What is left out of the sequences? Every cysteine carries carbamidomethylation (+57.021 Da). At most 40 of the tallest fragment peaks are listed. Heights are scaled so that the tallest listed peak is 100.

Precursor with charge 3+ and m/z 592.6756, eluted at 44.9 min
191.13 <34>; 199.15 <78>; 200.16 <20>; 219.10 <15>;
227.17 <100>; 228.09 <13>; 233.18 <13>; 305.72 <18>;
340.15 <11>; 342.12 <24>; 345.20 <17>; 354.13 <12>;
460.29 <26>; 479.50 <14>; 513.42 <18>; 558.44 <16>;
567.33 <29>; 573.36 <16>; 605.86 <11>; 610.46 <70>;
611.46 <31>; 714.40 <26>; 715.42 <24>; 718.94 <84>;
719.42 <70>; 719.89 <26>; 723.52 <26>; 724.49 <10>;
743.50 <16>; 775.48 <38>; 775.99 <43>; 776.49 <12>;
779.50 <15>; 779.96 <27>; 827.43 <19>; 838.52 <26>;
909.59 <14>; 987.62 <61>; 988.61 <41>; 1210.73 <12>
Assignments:
513.42: y4
610.46: y5 +P
305.72: y5++
723.52: y6 +L
838.52: y7 +D
909.59: y8 +A
1210.73: y10 +DW
605.86: y10++
718.94: y12++ +PE
775.48: y13++ +L
227.17: b2 +LL
340.15: b3 +L
199.15: a2
611.46: y5 iso1
724.49: y6 iso1
Interpretation: LLLPEDWADLPPLRK (99%)
Modifications: none; Elemental formula: C84H134N20O22; Theoretical neutral mass: 1774.9982 Da; Share of listed intensity explained: 47%; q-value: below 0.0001; Taxon: Nitrosopumilus maritimus; Observed mass: 1775.005 Da

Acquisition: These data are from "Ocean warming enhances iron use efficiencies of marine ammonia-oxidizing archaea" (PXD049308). Sample origin: Nitrosopumilus maritimus SCM1. Proteolytic enzyme: trypsin. The data come from Orbitrap Fusion. MS2 resolution: low (0.5 m/z tolerance).